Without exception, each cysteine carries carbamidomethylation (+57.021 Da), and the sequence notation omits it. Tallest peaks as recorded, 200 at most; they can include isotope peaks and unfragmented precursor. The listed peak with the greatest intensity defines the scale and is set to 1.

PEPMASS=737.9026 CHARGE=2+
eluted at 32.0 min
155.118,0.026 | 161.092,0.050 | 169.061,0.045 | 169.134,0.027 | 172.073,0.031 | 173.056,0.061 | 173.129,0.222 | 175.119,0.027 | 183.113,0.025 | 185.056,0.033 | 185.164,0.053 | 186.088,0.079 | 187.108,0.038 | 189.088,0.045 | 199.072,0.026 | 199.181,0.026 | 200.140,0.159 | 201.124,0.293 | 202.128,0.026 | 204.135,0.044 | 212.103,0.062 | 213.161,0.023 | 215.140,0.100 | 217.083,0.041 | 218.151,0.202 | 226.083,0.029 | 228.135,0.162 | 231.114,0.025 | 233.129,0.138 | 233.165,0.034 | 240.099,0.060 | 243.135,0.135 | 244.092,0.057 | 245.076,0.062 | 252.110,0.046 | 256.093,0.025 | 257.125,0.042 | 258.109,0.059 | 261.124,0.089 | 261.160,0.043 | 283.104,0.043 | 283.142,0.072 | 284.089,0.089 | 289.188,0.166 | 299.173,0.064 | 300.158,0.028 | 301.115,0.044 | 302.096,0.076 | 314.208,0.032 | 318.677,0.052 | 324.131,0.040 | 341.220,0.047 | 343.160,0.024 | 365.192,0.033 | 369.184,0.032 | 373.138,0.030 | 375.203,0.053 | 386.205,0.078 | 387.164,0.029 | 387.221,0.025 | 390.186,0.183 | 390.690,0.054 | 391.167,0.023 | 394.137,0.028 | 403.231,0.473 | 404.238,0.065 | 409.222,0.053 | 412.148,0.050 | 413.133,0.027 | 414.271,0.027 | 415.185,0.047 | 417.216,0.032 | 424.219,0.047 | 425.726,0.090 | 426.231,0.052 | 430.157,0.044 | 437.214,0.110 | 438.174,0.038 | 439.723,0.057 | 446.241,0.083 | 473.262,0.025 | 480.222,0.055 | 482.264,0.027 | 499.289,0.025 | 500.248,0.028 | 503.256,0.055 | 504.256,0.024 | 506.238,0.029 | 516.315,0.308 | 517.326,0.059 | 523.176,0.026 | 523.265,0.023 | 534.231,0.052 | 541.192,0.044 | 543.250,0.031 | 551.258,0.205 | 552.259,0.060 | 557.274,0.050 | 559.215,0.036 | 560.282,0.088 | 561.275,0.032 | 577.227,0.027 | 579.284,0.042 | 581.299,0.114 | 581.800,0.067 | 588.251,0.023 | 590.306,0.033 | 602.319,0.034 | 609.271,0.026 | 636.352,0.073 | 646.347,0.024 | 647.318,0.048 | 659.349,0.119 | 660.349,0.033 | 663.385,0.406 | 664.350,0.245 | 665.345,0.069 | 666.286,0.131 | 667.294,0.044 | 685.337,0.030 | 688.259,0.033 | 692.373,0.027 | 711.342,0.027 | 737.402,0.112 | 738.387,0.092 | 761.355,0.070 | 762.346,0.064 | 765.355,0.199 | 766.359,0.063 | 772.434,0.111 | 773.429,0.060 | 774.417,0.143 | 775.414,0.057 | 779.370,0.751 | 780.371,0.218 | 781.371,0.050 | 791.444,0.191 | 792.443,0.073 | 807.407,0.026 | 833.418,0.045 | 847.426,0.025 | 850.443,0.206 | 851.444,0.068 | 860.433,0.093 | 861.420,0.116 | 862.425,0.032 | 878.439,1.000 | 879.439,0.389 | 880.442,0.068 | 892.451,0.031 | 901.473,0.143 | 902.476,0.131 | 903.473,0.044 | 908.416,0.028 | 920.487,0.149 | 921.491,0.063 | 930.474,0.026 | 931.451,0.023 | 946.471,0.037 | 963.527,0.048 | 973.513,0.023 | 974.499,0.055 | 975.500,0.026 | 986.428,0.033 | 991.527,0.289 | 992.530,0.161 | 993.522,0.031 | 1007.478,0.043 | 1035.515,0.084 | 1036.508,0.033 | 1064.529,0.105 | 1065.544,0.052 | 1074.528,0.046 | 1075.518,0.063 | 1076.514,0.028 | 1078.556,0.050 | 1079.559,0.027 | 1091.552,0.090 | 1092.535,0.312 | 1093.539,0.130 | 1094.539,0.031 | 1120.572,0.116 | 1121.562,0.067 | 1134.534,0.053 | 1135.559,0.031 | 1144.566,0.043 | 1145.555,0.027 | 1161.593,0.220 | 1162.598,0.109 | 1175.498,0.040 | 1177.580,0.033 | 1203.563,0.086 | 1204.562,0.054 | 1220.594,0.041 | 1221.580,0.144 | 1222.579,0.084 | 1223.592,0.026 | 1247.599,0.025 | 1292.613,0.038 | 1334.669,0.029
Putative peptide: SLLPYEIVNNQGK - highly likely
Modifications: none
Molecular formula: C66H107N17O21
Theoretical neutral mass: 1473.7827 Da
Error: +5.4 ppm
Bond coverage: 8 of 12
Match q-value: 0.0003
Precursor neutral mass: 1473.791 Da
Fragment annotation: a2 (173.129), b2-H2O (183.113), y2-NH3 (187.108), b2 (201.124), b2 isotope (202.128), y2 (204.135), b3 (314.208), y4 (446.241), y5-NH3 (543.250), y5 (560.282), y10++ (581.299), y10++ isotope (581.800), y6 (659.349), y6 isotope (660.349), y7 (772.434), y8 (901.473), y8 isotope (902.476), y8 2nd isotope (903.473), y10-NH3 (1144.566), y10 (1161.593), y10 isotope (1162.598)

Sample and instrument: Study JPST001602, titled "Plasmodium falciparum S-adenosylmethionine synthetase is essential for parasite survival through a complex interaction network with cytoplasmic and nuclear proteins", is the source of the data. Sample details: organism: Plasmodium falciparum; strain: NF54; extract: streptavidin pull-down of biotinylated proteins; method: nanoLC-MS/MS Orbitrap Exploris 480 DDA positive mode. Digestion: trypsin. Fragment ions were generated by HCD.